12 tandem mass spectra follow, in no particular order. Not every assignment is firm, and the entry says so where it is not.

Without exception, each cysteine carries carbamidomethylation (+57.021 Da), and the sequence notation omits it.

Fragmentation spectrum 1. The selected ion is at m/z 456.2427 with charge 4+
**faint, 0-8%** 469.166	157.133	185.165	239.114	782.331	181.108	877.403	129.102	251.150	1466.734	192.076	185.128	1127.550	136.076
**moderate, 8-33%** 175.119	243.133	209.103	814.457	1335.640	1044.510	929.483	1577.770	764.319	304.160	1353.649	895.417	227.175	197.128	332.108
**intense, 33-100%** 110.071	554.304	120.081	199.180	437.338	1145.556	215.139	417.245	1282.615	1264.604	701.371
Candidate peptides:
1) LLELAHTDDLFHLER - fair
Measured neutral mass: 1820.942 Da
Peaks accounted for: 110.071 [imm H], 554.304 [y4], 120.081 [imm F], 199.180 [a2], 1145.556 [y9], 215.139 [int. LE-CO], 417.245 [y3], 1282.615 [y10], 1264.604 [y10-H2O], 701.371 [y5], 175.119 [y1], 243.133 [int. LE], 209.103 [int. AH], 814.457 [y6], 1335.640 [y11-H2O], 1044.510 [y8], 929.483 [y7], 1577.770 [y13-H2O], 304.160 [y2], 1353.649 [y11], 227.175 [b2], 332.108 [int. TDD], 469.166 [int. HTDD], 157.133 [int. LA-CO], 239.114 [int. HT], 181.108 [int. AH-CO], 251.150 [int. HL], 1466.734 [y12], 185.128 [int. LA], 1127.550 [y9-H2O]

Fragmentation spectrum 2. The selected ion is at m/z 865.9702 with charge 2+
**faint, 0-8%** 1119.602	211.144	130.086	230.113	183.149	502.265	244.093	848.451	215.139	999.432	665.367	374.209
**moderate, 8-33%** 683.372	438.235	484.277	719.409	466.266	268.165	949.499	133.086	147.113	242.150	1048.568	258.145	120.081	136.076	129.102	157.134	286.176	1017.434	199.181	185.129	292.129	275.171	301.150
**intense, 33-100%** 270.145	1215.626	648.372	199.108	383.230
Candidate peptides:
1) (+27.99)-VAALTQAVTEAPIYQK - good
Backbone bonds with an ion: 13 of 15
Measured neutral mass: 1729.926 Da
Peaks accounted for: 270.145 [b3], 648.372 [y5], 199.108 [b2], 383.230 [b4], 683.372 [b7], 438.235 [y3], 484.277 [b5], 719.409 [y6], 466.266 [b5-H2O], 268.165 [int. ALT-H2O], 949.499 [y8], 147.113 [y1], 242.150 [a3], 1048.568 [y9], 258.145 [y2-NH3], 136.076 [imm Y], 129.102 [y1-H2O], 157.134 [int. AL-CO], 286.176 [int. ALT], 185.129 [int. AL], 292.129 [int. YQ], 275.171 [y2], 301.150 [int. TQA], 1119.602 [y10], 211.144 [int. PI], 130.086 [y1-NH3], 230.113 [int. TQ], 183.149 [int. PI-CO], 502.265 [int. PIYQ], 848.451 [y7], 215.139 [int. LT], 665.367 [b7-H2O], 374.209 [int. PIY]

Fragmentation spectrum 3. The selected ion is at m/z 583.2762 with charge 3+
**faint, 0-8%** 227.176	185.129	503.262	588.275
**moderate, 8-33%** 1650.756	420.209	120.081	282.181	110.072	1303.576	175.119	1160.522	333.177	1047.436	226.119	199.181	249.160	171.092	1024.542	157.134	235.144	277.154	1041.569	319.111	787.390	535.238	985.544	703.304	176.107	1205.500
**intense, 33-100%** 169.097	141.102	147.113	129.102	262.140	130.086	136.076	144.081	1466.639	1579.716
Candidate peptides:
1) PALYVARPDDDDSADK - firm
Backbone bonds with an ion: 9 of 15
Protein match: RNA helicase (LOC118281599, A0A2H1W8U6)
Measured neutral mass: 1746.807 Da
Peaks accounted for: 169.097 [b2], 141.102 [a2], 147.113 [y1], 129.102 [y1-H2O], 262.140 [y2], 130.086 [y1-NH3], 136.076 [imm Y], 1466.639 [y13], 1579.716 [y14], 1650.756 [y15], 420.209 [y4], 282.181 [b3], 1303.576 [y12], 333.177 [y3], 249.160 [int. LY-CO], 157.134 [int. AL-CO], 277.154 [int. LY], 535.238 [y5], 185.129 [int. AL]

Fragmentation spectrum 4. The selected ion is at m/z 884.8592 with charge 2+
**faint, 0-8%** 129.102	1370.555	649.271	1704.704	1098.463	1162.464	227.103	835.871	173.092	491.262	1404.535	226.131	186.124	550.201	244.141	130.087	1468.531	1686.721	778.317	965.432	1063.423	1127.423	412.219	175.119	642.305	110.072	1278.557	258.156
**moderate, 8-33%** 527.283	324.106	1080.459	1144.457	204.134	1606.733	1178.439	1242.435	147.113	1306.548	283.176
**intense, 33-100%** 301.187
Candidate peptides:
1) RS(+79.97)PEVEM(+15.99)SDDPEPGK - firm
Backbone bonds with an ion: 9 of 14
Measured neutral mass: 1767.704 Da
Peaks accounted for: 301.187 [y3], 527.283 [y5], 324.106 [b2], 1144.457 [b10-H3PO4], 204.134 [y2], 1178.439 [b10-CH4SO], 1242.435 [b10], 147.113 [y1], 283.176 [y3-H2O], 129.102 [y1-H2O], 1370.555 [b12-H3PO4], 649.271 [b5], 227.103 [int. PE], 835.871 [precursor-H3PO4^2+], 1404.535 [b12-CH4SO], 226.131 [b2-H3PO4], 186.124 [y2-H2O], 550.201 [b4], 130.087 [y1-NH3], 1468.531 [b12], 778.317 [b6], 412.219 [y4-H2O], 642.305 [y6]

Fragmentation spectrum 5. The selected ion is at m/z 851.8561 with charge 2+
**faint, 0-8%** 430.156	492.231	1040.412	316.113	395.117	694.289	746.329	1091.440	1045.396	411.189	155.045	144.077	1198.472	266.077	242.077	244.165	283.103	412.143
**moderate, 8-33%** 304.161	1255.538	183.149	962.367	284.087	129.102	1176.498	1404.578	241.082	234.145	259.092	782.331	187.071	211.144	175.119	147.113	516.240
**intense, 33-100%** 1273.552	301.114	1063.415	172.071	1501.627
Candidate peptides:
1) NGEEPLTNGN(-17.03)SDEESK - speculative
2) NGEEPLTN(-17.03)GNSDEESK - speculative
The peaks do not settle the modification site.
Measured neutral mass: 1701.698 Da
Peaks accounted for, taking the likeliest candidate: 1273.552 [y12], 301.114 [b3], 1063.415 [y10], 172.071 [b2], 1255.538 [y12-H2O], 183.149 [int. PL-CO], 962.367 [y9], 284.087 [b3-NH3], 129.102 [y1-H2O], 1176.498 [y11], 241.082 [int. EE-H2O], 234.145 [y2], 259.092 [int. EE], 187.071 [int. GE], 211.144 [int. PL], 147.113 [y1], 430.156 [b4], 492.231 [y4], 316.113 [int. GEE], 694.289 [y6], 1045.396 [y10-H2O], 155.045 [b2-NH3], 144.077 [a2], 242.077 [int. GN(-17.03)S], 283.103 [b3-H2O], 412.143 [b4-H2O]

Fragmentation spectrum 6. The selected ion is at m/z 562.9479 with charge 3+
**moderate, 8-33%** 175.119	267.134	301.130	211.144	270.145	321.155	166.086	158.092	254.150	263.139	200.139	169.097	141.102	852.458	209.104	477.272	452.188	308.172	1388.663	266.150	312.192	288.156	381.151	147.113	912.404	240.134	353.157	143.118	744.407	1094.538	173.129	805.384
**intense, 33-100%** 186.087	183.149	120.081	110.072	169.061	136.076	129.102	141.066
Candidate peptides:
1) ANIGDAHAM(+15.99)GQKPITF - fair
Measured neutral mass: 1685.822 Da
Peaks accounted for: 186.087 [b2], 120.081 [imm F], 110.072 [imm H], 169.061 [b2-NH3], 267.134 [y2], 166.086 [y1], 158.092 [a2], 477.272 [y4], 1388.663 [y13], 312.192 [int. PIT], 381.151 [int. GDAH]

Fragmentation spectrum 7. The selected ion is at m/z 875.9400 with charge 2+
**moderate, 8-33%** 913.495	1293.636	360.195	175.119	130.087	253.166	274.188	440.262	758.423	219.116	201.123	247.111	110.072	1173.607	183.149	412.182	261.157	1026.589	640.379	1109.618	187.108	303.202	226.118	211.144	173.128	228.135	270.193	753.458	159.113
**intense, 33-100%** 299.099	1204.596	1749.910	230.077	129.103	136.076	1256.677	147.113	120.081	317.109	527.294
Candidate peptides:
1) NDSIFM(+15.99)LCILSHGVK as its M+1 isotope - firm
Backbone bonds with an ion: 10 of 14
Measured neutral mass: 1749.865 Da (M+1 peak)
Peaks accounted for: 299.099 [b3-H2O], 230.077 [b2], 129.103 [y1-H2O], 1256.677 [y11-CH4SO], 147.113 [y1], 120.081 [imm F], 317.109 [b3], 527.294 [y5], 913.495 [y8], 130.087 [y1-NH3], 440.262 [y4], 201.123 [int. SI], 110.072 [imm H], 1173.607 [y10], 412.182 [b4-H2O], 640.379 [y6], 1109.618 [y10-CH4SO], 303.202 [y3], 173.128 [int. SI-CO], 753.458 [y7]

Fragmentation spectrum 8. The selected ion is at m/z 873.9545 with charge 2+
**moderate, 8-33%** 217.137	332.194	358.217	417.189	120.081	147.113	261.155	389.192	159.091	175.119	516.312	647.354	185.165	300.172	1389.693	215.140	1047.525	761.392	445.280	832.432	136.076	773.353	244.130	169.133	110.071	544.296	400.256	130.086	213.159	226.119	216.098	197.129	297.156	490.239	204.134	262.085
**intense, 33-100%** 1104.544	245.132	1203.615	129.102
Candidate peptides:
1) MLLWVGSQANPEFVR - firm
Backbone bonds with an ion: 9 of 14
Measured neutral mass: 1745.894 Da
Peaks accounted for: 1104.544 [y10], 245.132 [b2], 1203.615 [y11], 217.137 [a2], 358.217 [b3], 120.081 [imm F], 159.091 [imm W], 175.119 [y1], 647.354 [y5], 300.172 [int. LW], 1389.693 [y12], 1047.525 [y9], 761.392 [y6], 832.432 [y7], 244.130 [int. VGS], 544.296 [b4], 226.119 [int. VGS-H2O], 216.098 [int. SQ]

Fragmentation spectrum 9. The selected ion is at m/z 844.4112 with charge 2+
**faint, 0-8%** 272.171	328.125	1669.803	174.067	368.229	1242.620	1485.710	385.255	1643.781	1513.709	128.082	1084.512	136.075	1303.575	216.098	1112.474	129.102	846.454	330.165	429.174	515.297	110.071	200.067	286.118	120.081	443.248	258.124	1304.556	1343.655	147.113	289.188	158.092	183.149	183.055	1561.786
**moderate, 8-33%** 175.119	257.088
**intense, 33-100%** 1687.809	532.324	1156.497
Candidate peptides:
1) (+27.99)-GGGGATGGGSRPTDFPLR - tentative
Measured neutral mass: 1686.808 Da
Peaks accounted for: 1687.809 [precursor], 532.324 [y4], 1156.497 [b14], 175.119 [y1], 257.088 [b4], 328.125 [b5], 368.229 [y3-NH3], 1242.620 [y12-NH3], 1485.710 [a17], 385.255 [y3], 1513.709 [b17], 1303.575 [b15], 216.098 [int. TGG], 429.174 [b6], 515.297 [y4-NH3], 200.067 [b3], 120.081 [imm F], 158.092 [y1-NH3]

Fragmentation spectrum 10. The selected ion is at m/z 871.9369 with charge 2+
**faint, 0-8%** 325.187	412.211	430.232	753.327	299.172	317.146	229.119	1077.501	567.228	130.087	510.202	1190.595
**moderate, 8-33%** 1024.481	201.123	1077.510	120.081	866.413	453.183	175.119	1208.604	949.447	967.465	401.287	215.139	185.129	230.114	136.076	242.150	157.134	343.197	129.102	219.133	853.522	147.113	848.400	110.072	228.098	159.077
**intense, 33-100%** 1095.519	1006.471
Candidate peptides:
1) GGGGGGGAGGPALTGALSSAALS - good
Backbone bonds with an ion: 7 of 22
Protein match: Heterogeneous nuclear ribonucleoprotein 27C isoform X1 (LOC118273972, A0A9R0EB21)
Measured neutral mass: 1741.859 Da
Peaks accounted for: 1095.519 [b16], 1006.471 [b15-H2O], 1024.481 [b15], 201.123 [y2-H2O], 1077.510 [b16-H2O], 866.413 [b13], 453.183 [b8-H2O], 1208.604 [b17], 949.447 [b14-H2O], 967.465 [b14], 215.139 [int. LT], 185.129 [int. AL], 230.114 [int. TGA], 242.150 [int. GAL], 157.134 [int. AL-CO], 343.197 [y4-H2O], 219.133 [y2], 848.400 [b13-H2O], 159.077 [int. TG], 430.232 [y5-H2O], 753.327 [b12], 317.146 [int. SSAA], 567.228 [b10-H2O], 510.202 [b9-H2O], 1190.595 [b17-H2O]

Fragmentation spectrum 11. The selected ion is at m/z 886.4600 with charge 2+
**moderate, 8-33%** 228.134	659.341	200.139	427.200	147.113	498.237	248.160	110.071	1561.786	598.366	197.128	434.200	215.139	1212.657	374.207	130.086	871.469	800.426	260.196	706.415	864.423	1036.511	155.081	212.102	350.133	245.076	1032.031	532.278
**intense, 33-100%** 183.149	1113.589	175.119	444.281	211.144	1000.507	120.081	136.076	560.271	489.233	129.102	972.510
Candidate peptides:
1) PIYDAVILPGGLEGSDR - good
Backbone bonds with an ion: 8 of 16
Measured neutral mass: 1770.905 Da
Peaks accounted for: 183.149 [a2], 1113.589 [y11], 175.119 [y1], 211.144 [b2], 1000.507 [y10], 136.076 [imm Y], 560.271 [b5], 489.233 [b4], 228.134 [int. GGL], 659.341 [b6], 1561.786 [y15], 434.200 [y4], 1212.657 [y12], 374.207 [b3], 155.081 [int. PG], 212.102 [int. PGG], 350.133 [int. YDA], 532.278 [a5]

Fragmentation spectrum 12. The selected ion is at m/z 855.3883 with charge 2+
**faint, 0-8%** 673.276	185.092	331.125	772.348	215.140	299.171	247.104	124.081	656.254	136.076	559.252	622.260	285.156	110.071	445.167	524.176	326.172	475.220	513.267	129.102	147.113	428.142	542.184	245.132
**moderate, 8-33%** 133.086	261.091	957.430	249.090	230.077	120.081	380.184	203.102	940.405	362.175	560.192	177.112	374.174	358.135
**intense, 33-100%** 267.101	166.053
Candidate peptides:
1) NN(+0.98)QSDIVNAIMELTM(+15.99) - good
2) N(+0.98)NQSDIVNAIMELTM(+15.99) - speculative
The peaks do not settle the modification site.
Backbone bonds with an ion: 10 of 14
Measured neutral mass: 1708.762 Da
Peaks accounted for, taking the likeliest candidate: 267.101 [y2], 166.053 [y1], 261.091 [int. ME], 957.430 [b9], 249.090 [y2-H2O], 230.077 [b2], 380.184 [y3], 203.102 [y2-CH4SO], 940.405 [b9-NH3], 362.175 [y3-H2O], 560.192 [b5], 374.174 [int. IME], 358.135 [b3], 673.276 [b6], 331.125 [int. N(+0.98)QS], 772.348 [b7], 215.140 [int. LT], 299.171 [int. NAI], 656.254 [b6-NH3], 622.260 [y5-H2O], 285.156 [int. VNA], 445.167 [b4], 475.220 [int. MELT], 428.142 [b4-NH3], 542.184 [b5-H2O], 245.132 [int. IM]

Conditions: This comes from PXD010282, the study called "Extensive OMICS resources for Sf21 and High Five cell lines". Organisms in this study: Spodoptera frugiperda and Trichoplusia ni. Enzymatic digestion was performed using trypsin. Fragment peaks have been charge-reduced to 1+ wherever their charge could be determined.